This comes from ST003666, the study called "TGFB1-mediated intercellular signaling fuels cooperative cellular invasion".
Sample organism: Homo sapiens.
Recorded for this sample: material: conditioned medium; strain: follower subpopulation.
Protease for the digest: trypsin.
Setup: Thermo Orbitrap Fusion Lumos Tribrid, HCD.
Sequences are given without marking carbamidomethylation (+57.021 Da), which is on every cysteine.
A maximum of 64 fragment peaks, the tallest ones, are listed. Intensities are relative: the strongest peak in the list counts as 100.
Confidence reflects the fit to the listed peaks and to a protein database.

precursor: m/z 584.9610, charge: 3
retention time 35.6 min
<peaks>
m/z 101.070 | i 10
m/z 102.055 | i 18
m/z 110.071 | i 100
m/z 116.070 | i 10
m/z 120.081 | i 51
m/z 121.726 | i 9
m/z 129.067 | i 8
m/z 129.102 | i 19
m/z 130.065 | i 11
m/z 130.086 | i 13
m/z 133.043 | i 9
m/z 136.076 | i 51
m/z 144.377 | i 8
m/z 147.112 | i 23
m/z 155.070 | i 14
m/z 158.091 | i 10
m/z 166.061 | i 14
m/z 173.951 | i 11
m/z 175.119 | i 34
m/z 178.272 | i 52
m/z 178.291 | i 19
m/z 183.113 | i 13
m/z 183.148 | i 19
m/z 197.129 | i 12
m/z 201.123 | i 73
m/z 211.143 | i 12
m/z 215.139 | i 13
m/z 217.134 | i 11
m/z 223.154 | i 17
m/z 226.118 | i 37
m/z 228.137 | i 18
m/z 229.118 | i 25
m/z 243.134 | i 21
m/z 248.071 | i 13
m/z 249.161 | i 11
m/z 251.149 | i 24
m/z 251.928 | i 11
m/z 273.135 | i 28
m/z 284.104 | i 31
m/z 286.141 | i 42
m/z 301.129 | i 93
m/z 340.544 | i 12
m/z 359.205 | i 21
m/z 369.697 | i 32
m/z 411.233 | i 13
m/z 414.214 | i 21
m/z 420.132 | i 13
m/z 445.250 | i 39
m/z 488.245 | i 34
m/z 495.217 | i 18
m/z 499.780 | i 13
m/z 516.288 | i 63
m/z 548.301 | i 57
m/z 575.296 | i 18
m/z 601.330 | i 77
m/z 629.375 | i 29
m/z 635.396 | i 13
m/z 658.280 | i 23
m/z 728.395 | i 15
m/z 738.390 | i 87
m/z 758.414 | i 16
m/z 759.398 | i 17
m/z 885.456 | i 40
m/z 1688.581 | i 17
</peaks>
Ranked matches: {"YHLEDPLFHLESPR": "99%"}
PTMs: none
Molecular formula: C81H117N21O23
Mass error: -1.1 ppm
Intensity explained: 54%
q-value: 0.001
Protein's organism: Homo sapiens
Measured neutral mass: 1751.861 Da
Peptide ends: one end was not made by the enzyme
Residues whose order the peaks leave open: Y1-H2, E4-D5, S12-P13
What each peak is:
m/z 102.06: E immonium
m/z 110.07: H immonium
m/z 120.08: F immonium
m/z 136.08: Y immonium
m/z 158.09: y1-17
m/z 175.12: y1
m/z 183.15: internal PL-28
m/z 211.14: internal PL
m/z 215.14: internal LE-28
m/z 223.15: internal HL-28
m/z 243.13: internal LE
m/z 251.15: internal HL
m/z 273.14: a2
m/z 301.13: b2
m/z 359.21: y3
m/z 369.70: y6^2
m/z 414.21: b3
m/z 488.25: y4
m/z 495.22: internal HLED
m/z 499.78: y8^2
m/z 548.30: y9^2
m/z 601.33: y5
m/z 658.28: b5
m/z 738.39: y6
m/z 885.46: y7